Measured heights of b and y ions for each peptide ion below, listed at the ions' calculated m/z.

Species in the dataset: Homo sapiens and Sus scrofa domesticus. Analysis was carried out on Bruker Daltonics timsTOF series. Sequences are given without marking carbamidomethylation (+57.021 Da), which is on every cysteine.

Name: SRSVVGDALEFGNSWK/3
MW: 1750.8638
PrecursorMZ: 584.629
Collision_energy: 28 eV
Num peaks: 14
333.192 26 y2
369.682 34 y6 2+
420.224 20 y3
443.243 35 b9 2+
529.309 34 b5
534.267 23 y4
586.331 29 b6
591.289 43 y5
738.357 100 y6
772.395 18 b8
867.400 30 y7
885.479 9 b9
980.484 22 y8
1014.521 18 b10

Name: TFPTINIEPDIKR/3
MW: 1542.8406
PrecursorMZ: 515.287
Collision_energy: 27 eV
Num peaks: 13
249.123 60 b2
303.214 76 y2
416.298 43 y3
531.325 63 y4
549.319 50 y9 2+
599.843 46 y10 2+
628.378 100 y5
648.370 69 y11 2+
757.420 29 y6
787.435 65 b7
870.504 16 y7
984.547 35 y8
1198.679 65 y10

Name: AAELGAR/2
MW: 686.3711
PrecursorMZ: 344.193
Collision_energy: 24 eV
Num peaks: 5
272.124 48 b3
303.178 38 y3
416.262 82 y4
545.304 46 y5
616.341 100 y6